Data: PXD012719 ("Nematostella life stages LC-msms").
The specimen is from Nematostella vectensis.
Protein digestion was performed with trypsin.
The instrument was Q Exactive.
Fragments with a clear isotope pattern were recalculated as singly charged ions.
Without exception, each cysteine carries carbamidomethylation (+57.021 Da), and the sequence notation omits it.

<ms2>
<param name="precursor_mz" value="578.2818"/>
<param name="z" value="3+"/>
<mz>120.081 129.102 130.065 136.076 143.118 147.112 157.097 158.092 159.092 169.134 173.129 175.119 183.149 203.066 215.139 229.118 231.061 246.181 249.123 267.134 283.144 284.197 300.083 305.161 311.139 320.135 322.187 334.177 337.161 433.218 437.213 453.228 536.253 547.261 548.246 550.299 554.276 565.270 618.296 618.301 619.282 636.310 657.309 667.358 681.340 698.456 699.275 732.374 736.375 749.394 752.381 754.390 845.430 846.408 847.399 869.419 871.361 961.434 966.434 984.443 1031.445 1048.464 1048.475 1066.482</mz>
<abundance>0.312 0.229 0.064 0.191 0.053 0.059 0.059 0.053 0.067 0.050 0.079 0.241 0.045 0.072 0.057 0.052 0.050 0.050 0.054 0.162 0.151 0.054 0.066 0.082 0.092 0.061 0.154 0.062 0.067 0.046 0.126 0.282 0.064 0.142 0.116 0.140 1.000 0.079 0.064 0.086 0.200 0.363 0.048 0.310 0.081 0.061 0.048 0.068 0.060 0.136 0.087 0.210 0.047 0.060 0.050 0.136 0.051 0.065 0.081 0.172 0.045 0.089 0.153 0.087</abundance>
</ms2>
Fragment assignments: 175.119: y_1 +R | 322.187: y_2 +F | 453.228: y_3 +M | 554.276: y_4 +T | 667.358: y_5 +L | 754.390: y_6 +S | 869.419: y_7 +D | 984.443: y_8 +D | 337.161: b_3 +QAH | 565.270: b_5 +LD | 283.144: b_5²⁺ | 636.310: b_6 +A | 749.394: b_7 +L | 1066.482: b_10 +DDS | 158.092: y_1-NH3 | 305.161: y_2-NH3 | 736.375: y_6-H2O | 966.434: y_8-H2O | 320.135: b_3-NH3 | 433.218: b_4-NH3 | 547.261: b_5-H2O | 548.246: b_5-NH3 | 618.301: b_6-H2O | 619.282: b_6-NH3 | 732.374: b_7-NH3 | 846.408: b_8-H2O | 847.399: b_8-NH3 | 961.434: b_9-H2O | 1048.475: b_10-H2O | 203.066: internal DS | 215.139: internal LT | 229.118: internal LD | 231.061: internal DD | 437.213: internal AHLD | 120.081: imm F
Assignment: QAHLDALDDSLTMFR (firm)
Modifications: none; Matched intensity: 70%; Bonds covered: 11 of 14; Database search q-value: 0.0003; From protein: Guanylate-binding protein (NEMVEDRAFT_v1g200212, A7RPM0); Protein positions: 259-273; Neutral mass: 1731.824 Da